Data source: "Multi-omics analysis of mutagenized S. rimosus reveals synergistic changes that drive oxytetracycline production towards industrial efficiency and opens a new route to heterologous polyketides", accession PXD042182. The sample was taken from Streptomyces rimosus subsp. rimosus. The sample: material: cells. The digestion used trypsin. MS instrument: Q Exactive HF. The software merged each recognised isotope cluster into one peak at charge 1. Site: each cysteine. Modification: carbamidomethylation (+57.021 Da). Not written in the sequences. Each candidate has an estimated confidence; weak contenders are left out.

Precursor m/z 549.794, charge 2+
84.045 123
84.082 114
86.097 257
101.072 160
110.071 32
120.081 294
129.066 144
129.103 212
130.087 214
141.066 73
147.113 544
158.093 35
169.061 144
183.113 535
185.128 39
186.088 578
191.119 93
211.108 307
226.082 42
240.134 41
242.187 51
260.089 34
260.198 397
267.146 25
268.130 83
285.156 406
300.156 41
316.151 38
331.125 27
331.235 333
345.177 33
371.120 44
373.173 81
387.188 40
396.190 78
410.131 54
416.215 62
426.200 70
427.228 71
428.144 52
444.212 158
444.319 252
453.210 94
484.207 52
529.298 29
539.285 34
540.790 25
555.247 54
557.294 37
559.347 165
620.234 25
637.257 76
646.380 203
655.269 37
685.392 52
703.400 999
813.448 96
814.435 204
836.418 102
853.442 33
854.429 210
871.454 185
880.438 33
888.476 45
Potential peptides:
1) [-17.0265]-QVGQGSDLALK: 99%
Formula: C47H79N13O17 | Share of listed intensity explained: 78% | From protein: Phosphate-binding protein (pstS1, A0ABY3Z5U7) | Location: 291-301 | Protein's organism: Streptomyces rimosus | Order taken from the database: Q1-V2
Peak identities:
m/z 703.400: y7
m/z 186.088: internal GQ
m/z 147.113: y1
m/z 183.113: a2
m/z 285.156: internal VGQ
m/z 260.198: y2
m/z 331.235: y3
m/z 211.108: b2
m/z 86.097: imm. L/I
m/z 444.319: y4
m/z 130.087: y1-NH3
m/z 129.103: y1-H2O
m/z 814.435: y8-NH3
m/z 646.380: y6
m/z 871.454: y9-NH3
m/z 559.347: y5
m/z 101.072: imm. Q
m/z 84.045: a1
m/z 84.082: imm. K-NH3
m/z 813.448: y8-H2O
m/z 453.210: b5
m/z 268.130: b3
m/z 373.173: internal GSDL
m/z 396.190: b4
m/z 637.257: b7-H2O
m/z 685.392: y7-H2O
m/z 242.187: y2-H2O
m/z 888.476: y9
m/z 300.156: internal DLA
m/z 240.134: a3
m/z 387.188: internal SDLA
m/z 185.128: internal LA
m/z 316.151: internal SDL
m/z 655.269: b7
m/z 158.093: internal GQ-CO
m/z 260.089: internal GSD
m/z 540.790: precursor-H2O(2+)